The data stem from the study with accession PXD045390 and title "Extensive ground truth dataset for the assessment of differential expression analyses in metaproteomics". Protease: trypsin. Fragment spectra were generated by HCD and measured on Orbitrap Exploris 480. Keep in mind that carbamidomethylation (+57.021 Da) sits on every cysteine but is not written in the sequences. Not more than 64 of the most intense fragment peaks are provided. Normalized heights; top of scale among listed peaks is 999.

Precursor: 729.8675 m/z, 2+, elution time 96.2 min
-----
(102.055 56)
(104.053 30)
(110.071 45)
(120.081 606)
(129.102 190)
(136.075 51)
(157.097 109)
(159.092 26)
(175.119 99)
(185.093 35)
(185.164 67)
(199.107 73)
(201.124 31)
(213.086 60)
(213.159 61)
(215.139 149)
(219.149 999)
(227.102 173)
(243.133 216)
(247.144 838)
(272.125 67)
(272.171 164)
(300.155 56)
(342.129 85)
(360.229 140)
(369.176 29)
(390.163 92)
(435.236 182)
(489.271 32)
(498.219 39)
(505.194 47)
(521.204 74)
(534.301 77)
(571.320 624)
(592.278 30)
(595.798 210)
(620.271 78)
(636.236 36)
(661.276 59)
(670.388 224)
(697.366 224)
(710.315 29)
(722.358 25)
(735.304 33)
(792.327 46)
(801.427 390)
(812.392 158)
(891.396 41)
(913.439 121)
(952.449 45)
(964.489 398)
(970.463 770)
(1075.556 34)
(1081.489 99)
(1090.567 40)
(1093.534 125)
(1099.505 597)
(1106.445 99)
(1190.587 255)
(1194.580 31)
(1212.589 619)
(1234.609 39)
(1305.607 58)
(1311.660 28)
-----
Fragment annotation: 219.149: a2+; 247.144: b2+; 970.463: y8+; 1212.589: y10+; 120.081: imm(F); 1099.505: y9+; 697.366: y5+; 243.133: internal LE; 435.236: y3+; 272.171: y2+; 812.392: y6+; 215.139: internal LE-CO; 360.229: b3+; 913.439: y7+; 175.119: y1+; 1081.489: y9-H2O+; 534.301: y4+; 185.164: internal VL-CO; 213.159: internal VL; 102.055: imm(E); 300.155: internal LEG; 136.075: imm(Y); 952.449: y8-H2O+; 489.271: b4+; 1194.580: y10-H2O+; 1311.660: y11+
Peptide candidates:
1. FVLEGTDYVYPR 0.99
Chemical formula: C69H99N15O20; Theoretical neutral mass: 1457.7191 Da; Explained intensity: 61%; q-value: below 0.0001; Observed mass: 1457.720 Da; Order not fixed by the main ion series: none